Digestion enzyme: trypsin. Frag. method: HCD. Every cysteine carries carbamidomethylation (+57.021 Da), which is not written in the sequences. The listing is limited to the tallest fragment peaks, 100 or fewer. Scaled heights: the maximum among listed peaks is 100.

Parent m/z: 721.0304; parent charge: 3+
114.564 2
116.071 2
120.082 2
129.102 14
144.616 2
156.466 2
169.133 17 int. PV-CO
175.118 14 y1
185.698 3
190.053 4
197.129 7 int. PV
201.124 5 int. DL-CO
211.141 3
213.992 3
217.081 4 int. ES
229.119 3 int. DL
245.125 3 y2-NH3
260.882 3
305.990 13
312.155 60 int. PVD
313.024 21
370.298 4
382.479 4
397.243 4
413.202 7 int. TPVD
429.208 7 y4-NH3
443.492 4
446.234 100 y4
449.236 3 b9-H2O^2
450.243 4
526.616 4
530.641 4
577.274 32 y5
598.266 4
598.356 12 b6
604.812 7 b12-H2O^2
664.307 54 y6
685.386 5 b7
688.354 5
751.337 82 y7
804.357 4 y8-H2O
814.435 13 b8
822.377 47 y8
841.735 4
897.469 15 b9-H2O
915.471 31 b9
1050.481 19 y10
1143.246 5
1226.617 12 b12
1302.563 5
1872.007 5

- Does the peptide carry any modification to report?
  Negative.

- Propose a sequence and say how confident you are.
  GGLKIESETPVDLASSMPSSR, probability 0.99

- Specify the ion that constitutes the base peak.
  The peak at m/z 446.234 is the ion y4, which here means the last 4 residues (PSSR), charge 1+.

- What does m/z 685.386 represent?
  At m/z 685.386 the ion is b7, which denotes the first 7 residues (GGLKIES), charge 1+.

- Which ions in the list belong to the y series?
  y1, y4, y5, y6, y7, y8 and y10.